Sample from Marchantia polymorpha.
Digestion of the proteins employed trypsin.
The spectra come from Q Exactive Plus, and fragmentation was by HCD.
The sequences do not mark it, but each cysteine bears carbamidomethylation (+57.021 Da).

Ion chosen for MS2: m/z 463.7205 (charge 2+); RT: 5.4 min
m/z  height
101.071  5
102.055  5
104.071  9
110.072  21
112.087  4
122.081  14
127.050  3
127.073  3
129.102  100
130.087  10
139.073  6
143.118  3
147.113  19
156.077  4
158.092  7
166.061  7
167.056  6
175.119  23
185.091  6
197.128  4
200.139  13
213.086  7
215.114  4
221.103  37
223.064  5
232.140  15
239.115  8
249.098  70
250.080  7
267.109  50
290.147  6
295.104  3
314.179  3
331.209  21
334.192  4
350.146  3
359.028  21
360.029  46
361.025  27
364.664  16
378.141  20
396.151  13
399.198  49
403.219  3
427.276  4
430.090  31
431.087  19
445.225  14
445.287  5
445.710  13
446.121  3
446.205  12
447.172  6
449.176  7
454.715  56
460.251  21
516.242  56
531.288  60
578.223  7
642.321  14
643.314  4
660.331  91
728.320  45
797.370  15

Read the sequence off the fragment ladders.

Precursor: m/z 463.7205; charge: 2+; neutral mass: 925.426 Da.

For the y series, read from the C-terminus and start from water plus a proton (19.018):
y1 175.119: +156.101 = R
y2 232.140: +57.021 = G
y3 331.209: +99.069 = V
y4 460.251: +129.042 = E
y5 531.288: +71.037 = A
y6 660.331: +129.043 = E
Difference between MH+ and the last y ion: 266.10 = perhaps E + H (order unknown)

b series, N-terminal end first, starting from the mass of a proton (1.007):
b2 267.109: +266.102 = perhaps E + H (order unknown)
b3 396.151: +129.042 = E

Sequence with mass gaps: [266.102]EAEVGR.

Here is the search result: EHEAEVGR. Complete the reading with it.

EH accounts for the 266.102 gap (calc. 266.102).
Total: 925.425 Da calculated, 925.426 Da from the precursor.

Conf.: very strong
What each peak is: a1 (102.055); Imm-H (110.072); Imm-R-NH3 (112.087); y1-NH3 (158.092); y1 (175.119); y2-NH3 (215.114); y2 (232.140); a2 (239.115); b2-H2O (249.098); b2 (267.109); y3-NH3 (314.179); y3 (331.209); b3-H2O (378.141); b3 (396.151); y7(2+) (399.198); b4-H2O (449.176); precursor-H2O(2+) (454.715); y4 (460.251); y5 (531.288); b5-H2O (578.223); y6-H2O (642.321); y6 (660.331)